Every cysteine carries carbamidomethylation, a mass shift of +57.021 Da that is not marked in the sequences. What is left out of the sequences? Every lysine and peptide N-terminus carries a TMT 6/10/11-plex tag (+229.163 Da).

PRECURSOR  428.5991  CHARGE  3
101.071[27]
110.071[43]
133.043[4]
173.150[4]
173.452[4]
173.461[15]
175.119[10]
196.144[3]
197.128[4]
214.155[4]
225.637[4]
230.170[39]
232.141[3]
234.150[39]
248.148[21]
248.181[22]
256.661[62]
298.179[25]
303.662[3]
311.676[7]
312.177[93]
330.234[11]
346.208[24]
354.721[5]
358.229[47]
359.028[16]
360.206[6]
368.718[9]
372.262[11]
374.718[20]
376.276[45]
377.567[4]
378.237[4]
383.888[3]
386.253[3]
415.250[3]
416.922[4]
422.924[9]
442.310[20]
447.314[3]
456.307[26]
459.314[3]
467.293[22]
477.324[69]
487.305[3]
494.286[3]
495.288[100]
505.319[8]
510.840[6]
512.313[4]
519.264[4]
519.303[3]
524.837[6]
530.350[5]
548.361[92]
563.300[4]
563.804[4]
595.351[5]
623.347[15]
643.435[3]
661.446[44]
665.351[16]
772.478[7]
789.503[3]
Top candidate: QHQLATK (99%)
Modified residues: only the fixed ones; Chemical formula: C51[13C]8H100N14[15N]2O15; Precursor mass error: -0.7 ppm; Bond coverage: 6 of 6; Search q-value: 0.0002; From protein: Ubiquitin carboxyl-terminal hydrolase 11 (USP11, P51784); Protein's organism: Homo sapiens
What each peak is:
m/z 495.288: b2
m/z 312.177: b3^2
m/z 548.361: y3
m/z 477.324: y2
m/z 358.229: b1
m/z 376.276: y1
m/z 661.446: y4
m/z 110.071: immonium H
m/z 230.170: cleaved tag
m/z 101.071: immonium Q
m/z 467.293: a2
m/z 248.148: b2^2
m/z 623.347: b3
m/z 330.234: a1
m/z 422.924: precursor-NH3^3
m/z 368.718: b4^2
m/z 772.478: y5-NH3
m/z 360.206: b4-NH3^2
m/z 530.350: y3-H2O
m/z 595.351: a3
m/z 386.253: y5-H2O^2
m/z 459.314: y2-H2O
m/z 303.662: b3-NH3^2
m/z 643.435: y4-H2O
m/z 789.503: y5

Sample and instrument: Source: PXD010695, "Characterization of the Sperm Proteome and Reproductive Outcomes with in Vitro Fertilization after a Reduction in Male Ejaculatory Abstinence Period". The sample comes from Homo sapiens. Experimental condition: material: sperm from semen; clinical group: normal. Proteolysis: trypsin. The instrument was Orbitrap Fusion, and the fragmentation method was HCD.